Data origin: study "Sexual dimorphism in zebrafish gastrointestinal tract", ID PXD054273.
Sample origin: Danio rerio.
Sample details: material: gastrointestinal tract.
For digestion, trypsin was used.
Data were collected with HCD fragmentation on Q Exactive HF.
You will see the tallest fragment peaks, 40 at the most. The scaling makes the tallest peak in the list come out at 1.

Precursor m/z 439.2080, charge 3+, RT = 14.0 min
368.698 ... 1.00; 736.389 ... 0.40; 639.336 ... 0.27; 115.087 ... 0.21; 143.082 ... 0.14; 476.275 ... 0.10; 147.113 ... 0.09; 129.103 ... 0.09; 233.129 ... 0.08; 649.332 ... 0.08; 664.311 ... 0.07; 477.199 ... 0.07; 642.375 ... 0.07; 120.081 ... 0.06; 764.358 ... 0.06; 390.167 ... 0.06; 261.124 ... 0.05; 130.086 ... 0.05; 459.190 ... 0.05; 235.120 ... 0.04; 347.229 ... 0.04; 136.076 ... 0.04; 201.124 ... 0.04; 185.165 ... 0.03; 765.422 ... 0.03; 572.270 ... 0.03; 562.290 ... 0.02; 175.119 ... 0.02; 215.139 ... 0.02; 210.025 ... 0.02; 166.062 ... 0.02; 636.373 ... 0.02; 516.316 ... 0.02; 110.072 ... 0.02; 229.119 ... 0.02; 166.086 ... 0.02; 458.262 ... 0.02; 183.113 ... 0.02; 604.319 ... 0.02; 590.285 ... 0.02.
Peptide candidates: {"VM(ox)SSYQWDRK": 0.60, "none of these": 0.40}
Observed mass: 1314.602 Da
Peak identities: 129.103 is y1-H2O, 130.086 is y1-NH3, 136.076 is imm(Y), 147.113 is y1, 183.113 is b2-CH4SO, 604.319 is y4